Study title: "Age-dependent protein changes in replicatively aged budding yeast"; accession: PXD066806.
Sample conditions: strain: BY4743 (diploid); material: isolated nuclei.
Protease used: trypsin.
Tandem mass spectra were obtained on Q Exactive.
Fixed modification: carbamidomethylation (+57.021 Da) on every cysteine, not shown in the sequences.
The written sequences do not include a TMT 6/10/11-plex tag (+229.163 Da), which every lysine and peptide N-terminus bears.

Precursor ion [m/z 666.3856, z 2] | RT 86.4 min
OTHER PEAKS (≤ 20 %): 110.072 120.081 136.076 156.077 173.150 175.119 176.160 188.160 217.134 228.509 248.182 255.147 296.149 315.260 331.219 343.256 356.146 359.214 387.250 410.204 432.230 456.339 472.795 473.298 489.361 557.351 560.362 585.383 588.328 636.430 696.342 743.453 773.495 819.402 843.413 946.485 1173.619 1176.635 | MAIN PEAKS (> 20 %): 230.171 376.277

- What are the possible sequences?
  {"EYSSFLK": "probable"}

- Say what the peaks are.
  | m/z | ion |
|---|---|
| 376.277 | y1 |
| 489.361 | y2 |
| 636.430 | y3 |
| 359.214 | b1 |
| 696.342 | b4 |
| 843.413 | b5 |
| 331.219 | a1 |
| 120.081 | imm F |
| 136.076 | imm Y |
| 230.171 | intact tag |

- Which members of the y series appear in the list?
  y1, y2 and y3.

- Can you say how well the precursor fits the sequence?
  The error is +2.1 ppm relative to the theoretical m/z of 666.3842.

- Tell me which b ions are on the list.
  b1, b4 and b5.

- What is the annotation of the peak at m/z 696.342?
  m/z 696.342: b4, the first 4 residues (EYSS), charge 1+.